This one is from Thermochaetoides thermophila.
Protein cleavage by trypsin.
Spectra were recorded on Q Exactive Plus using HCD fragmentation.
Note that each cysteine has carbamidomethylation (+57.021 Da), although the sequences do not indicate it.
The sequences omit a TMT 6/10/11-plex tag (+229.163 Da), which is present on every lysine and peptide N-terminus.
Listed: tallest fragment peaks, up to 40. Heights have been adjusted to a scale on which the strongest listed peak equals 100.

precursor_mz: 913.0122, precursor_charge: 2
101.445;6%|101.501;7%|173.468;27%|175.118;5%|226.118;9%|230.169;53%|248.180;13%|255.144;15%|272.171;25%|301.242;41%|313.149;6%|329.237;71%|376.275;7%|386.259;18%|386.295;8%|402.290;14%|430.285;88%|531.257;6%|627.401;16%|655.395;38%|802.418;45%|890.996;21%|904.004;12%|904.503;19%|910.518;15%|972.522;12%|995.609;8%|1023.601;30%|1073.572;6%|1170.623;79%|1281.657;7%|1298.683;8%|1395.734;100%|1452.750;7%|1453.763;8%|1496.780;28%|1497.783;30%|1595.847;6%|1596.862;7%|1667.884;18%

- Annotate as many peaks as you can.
  175.118 y1
226.118 internal PQ
230.169 whole tag
255.144 y2-17
272.171 y2
301.242 a1
313.149 internal PSQ
329.237 b1
402.290 a2
430.285 b2
531.257 internal PSQFA
627.401 a4
655.395 b4
802.418 y7
904.004 precursor-18(2+)
904.503 precursor-17(2+)
910.518 b7
972.522 y9
995.609 a8
1023.601 b8
1073.572 y10
1170.623 y11
1281.657 y12-17
1298.683 y12
1395.734 y13
1496.780 y14
1497.783 y14 M+1

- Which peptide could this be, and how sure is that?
  1. VTPQPTGIPSQFAPR	high